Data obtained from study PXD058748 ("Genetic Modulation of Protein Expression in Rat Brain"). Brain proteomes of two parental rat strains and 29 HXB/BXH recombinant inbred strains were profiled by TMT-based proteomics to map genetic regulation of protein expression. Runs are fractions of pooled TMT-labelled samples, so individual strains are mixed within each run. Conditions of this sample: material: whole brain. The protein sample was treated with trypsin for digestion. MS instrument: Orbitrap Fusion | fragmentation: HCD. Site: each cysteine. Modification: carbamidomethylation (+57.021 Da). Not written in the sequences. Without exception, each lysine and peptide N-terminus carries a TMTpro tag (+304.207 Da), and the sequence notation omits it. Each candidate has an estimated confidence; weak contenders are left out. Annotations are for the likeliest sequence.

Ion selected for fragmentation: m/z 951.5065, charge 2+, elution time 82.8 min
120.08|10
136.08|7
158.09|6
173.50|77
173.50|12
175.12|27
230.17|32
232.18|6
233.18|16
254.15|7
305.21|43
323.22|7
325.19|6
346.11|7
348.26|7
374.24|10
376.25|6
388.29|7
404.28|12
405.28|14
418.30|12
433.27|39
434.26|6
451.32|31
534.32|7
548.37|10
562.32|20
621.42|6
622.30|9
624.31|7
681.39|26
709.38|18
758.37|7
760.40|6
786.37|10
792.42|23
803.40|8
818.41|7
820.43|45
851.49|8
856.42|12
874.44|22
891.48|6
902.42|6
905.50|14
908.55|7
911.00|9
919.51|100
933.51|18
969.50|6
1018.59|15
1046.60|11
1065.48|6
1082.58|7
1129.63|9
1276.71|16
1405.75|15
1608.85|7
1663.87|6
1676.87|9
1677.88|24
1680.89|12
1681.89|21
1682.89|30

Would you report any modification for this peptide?
Yes, it is modified: oxidation on M4.

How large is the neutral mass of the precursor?
1900.998 Da, which is the difference m/z − 1.00728 multiplied by 2.

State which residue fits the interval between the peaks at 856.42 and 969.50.
That is a gap of 113.08, so it matches leucine or isoleucine (L/I) (residue mass 113.08).

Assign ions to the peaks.
120.08,imm. F
158.09,y1-NH3
175.12,y1
254.15,int(PVG)
305.21,tag ion
325.19,int(PVGA)
405.28,a1
433.27,b1
534.32,a2
562.32,b2
624.31,y6
681.39,a3
709.38,b3
792.42,b4-CH4SO
803.40,y8-NH3
820.43,y8
856.42,b4
905.50,b5-CH4SO
919.51,parent-CH4SO^2
933.51,y9
969.50,b5
1018.59,b6-CH4SO
1046.60,y10
1082.58,b6
1129.63,y11-CH4SO
1276.71,y12-CH4SO
1405.75,y13-CH4SO

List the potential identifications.
QEFM(+15.99)ILPVGASSFR
P(correct): 99%